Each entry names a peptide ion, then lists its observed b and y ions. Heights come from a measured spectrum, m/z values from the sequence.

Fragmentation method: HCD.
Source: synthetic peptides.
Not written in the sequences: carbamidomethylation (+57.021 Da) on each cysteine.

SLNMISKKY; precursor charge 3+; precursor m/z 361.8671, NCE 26
182.081 | 13 (y1)
201.123 | 19 (b2)
263.155 | 2 (y4(2+))
310.176 | 20 (y2)
315.166 | 11 (b3)
319.697 | 3 (y5(2+))
385.217 | 17 (y6(2+))
438.271 | 6 (y3)
442.239 | 100 (y7(2+))
446.207 | 3 (b4)
498.781 | 32 (y8(2+))
525.303 | 40 (y4)
638.387 | 53 (y5)
769.428 | 15 (y6)
883.471 | 4 (y7)

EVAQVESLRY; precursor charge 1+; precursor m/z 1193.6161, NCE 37
229.118 | 83 (b2)
300.155 | 44 (b3)
338.182 | 20 (y2)
428.214 | 100 (b4)
451.266 | 13 (y3)
527.282 | 36 (b5)
538.298 | 67 (y4)
656.325 | 6 (b6)
667.341 | 11 (y5)
743.357 | 8 (b7)
766.409 | 12 (y6)
894.468 | 6 (y7)
965.505 | 7 (y8)
1012.542 | 57 (b9)
1064.573 | 25 (y9)

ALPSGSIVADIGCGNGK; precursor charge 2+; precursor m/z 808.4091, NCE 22
185.128 | 2 (b2)
513.267 | 2 (b6)
535.229 | 1 (y5)
592.251 | 4 (y6)
626.351 | 3 (b7)
705.335 | 3 (y7)
716.348 | 100 (y15(2+))
725.419 | 4 (b8)
796.456 | 2 (b9)
820.362 | 4 (y8)
891.399 | 7 (y9)
990.467 | 8 (y10)
1024.567 | 2 (b11)
1103.551 | 2 (y11)
1190.583 | 1 (y12)
1247.605 | 2 (y13)
1334.637 | 1 (y14)
1431.690 | 3 (y15)

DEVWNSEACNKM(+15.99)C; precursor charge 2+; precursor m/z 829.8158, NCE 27
179.048 | 26 (y1)
245.077 | 100 (b2)
326.084 | 25 (y2)
344.145 | 70 (b3)
454.179 | 18 (y3)
508.186 | 1 (y8(2+))
530.225 | 21 (b4)
565.207 | 2 (y9(2+))
568.222 | 20 (y4)
644.267 | 7 (b5)
658.247 | 28 (y10(2+))
667.278 | 3 (b11(2+))
707.781 | 8 (y11(2+))
728.252 | 30 (y5)
731.299 | 7 (b6)
740.795 | 2 (b12(2+))
799.290 | 38 (y6)
860.342 | 3 (b7)
928.332 | 18 (y7)
931.379 | 4 (b8)
1015.364 | 41 (y8)
1091.410 | 2 (b9)
1129.407 | 47 (y9)
1315.486 | 29 (y10)
1333.548 | 3 (b11)
1414.555 | 2 (y11)
1480.583 | 4 (b12)

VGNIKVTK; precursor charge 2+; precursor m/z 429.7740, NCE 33
147.113 | 63 (y1)
157.097 | 27 (b2)
248.160 | 36 (y2)
271.140 | 31 (b3)
347.229 | 31 (y3)
351.729 | 11 (y6(2+))
380.240 | 53 (y7(2+))
384.224 | 11 (b4)
475.324 | 45 (y4)
512.319 | 56 (b5)
588.408 | 27 (y5)
611.388 | 9 (b6)
702.451 | 24 (y6)
712.435 | 6 (b7)
759.472 | 100 (y7)

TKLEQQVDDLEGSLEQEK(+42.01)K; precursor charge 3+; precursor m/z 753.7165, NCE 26
147.113 | 20 (y1)
230.150 | 10 (b2)
317.218 | 19 (y2)
364.701 | 2 (b6(2+))
408.727 | 8 (y6(2+))
446.261 | 14 (y3)
452.243 | 2 (y7(2+))
471.748 | 9 (b8(2+))
472.277 | 8 (b4)
480.753 | 11 (y8(2+))
529.262 | 25 (b9(2+))
545.275 | 6 (y9(2+))
574.320 | 27 (y4)
585.804 | 12 (b10(2+))
600.335 | 9 (b5)
601.817 | 3 (y10(2+))
650.325 | 13 (b11(2+))
678.836 | 8 (b12(2+))
703.362 | 75 (y5)
722.352 | 8 (b13(2+))
728.394 | 15 (b6)
816.446 | 31 (y6)
827.462 | 15 (b7)
903.478 | 24 (y7)
942.489 | 23 (b8)
960.500 | 100 (y8)
971.966 | 2 (b17(2+))
1057.516 | 68 (b9)
1089.542 | 45 (y9)
1170.600 | 29 (b10)
1202.626 | 5 (y10)
1299.643 | 15 (b11)
1317.653 | 2 (y11)
1356.664 | 3 (b12)
1432.680 | 3 (y12)
1443.696 | 3 (b13)

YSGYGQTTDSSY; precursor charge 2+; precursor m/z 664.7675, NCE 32
182.081 | 100 (y1)
251.103 | 28 (b2)
269.113 | 51 (y2)
308.124 | 13 (b3)
356.145 | 2 (y3)
471.187 | 6 (b4)
528.209 | 3 (b5)
572.220 | 6 (y5)
656.267 | 8 (b6)
673.268 | 3 (y6)
757.315 | 5 (b7)
973.390 | 3 (b9)

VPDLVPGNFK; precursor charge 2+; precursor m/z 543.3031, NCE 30
147.113 | 2 (y1)
197.128 | 7 (b2)
294.181 | 2 (y2)
312.155 | 8 (b3)
408.224 | 1 (y3)
425.239 | 28 (b4)
465.246 | 2 (y4)
493.769 | 100 (y9(2+))
524.308 | 6 (b5)
562.298 | 89 (y5)
661.367 | 14 (y6)
774.451 | 10 (y7)
889.478 | 18 (y8)
986.531 | 6 (y9)

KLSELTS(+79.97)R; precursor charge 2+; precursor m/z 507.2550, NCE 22
458.261 | 100 (b4)
772.324 | 1 (y6)
885.408 | 1 (y7)

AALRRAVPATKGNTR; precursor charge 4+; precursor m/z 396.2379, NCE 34
143.081 | 2 (b2)
175.119 | 8 (y1)
246.829 | 2 (b7(3+))
276.167 | 8 (y2)
284.688 | 5 (b5(2+))
288.167 | 4 (y5(2+))
320.206 | 5 (b6(2+))
338.690 | 1 (y6(2+))
369.740 | 39 (b7(2+))
390.210 | 12 (y3)
398.247 | 5 (b12(3+))
418.267 | 8 (b8(2+))
422.735 | 5 (y8(2+))
447.231 | 100 (y4)
453.785 | 36 (b9(2+))
504.309 | 14 (b10(2+))
568.368 | 5 (b5)
575.326 | 13 (y5)
676.374 | 4 (y6)
747.411 | 2 (y7)

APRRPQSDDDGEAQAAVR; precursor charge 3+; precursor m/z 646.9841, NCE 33
175.119 | 27 (y1)
416.262 | 18 (y4)
454.738 | 64 (b8(2+))
512.252 | 73 (b9(2+))
569.765 | 100 (b10(2+))
615.357 | 36 (y6)
662.797 | 27 (b12(2+))
698.316 | 18 (b13(2+))
762.345 | 18 (b14(2+))
797.864 | 18 (b15(2+))
801.421 | 64 (y8)
833.382 | 27 (b16(2+))
882.917 | 9 (b17(2+))
916.448 | 36 (y9)
1031.475 | 27 (y10)

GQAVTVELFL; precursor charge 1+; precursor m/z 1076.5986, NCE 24
186.087 | 2 (b2)
257.124 | 2 (b3)
279.170 | 3 (y2)
356.193 | 11 (b4)
392.254 | 2 (y3)
457.241 | 12 (b5)
556.309 | 37 (b6)
620.365 | 6 (y5)
685.352 | 32 (b7)
721.413 | 10 (y6)
798.436 | 100 (b8)
820.482 | 4 (y7)
945.504 | 95 (b9)

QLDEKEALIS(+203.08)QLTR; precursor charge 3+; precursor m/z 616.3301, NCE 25
175.119 | 44 (y1)
242.150 | 65 (b2)
276.167 | 55 (y2)
357.177 | 52 (b3)
389.251 | 73 (y3)
464.243 | 16 (b8(2+))
486.219 | 61 (b4)
517.309 | 95 (y4)
614.314 | 34 (b5)
743.357 | 40 (b6)
807.421 | 65 (y5)
920.505 | 11 (y6)
927.478 | 100 (b8)
1040.562 | 74 (b9)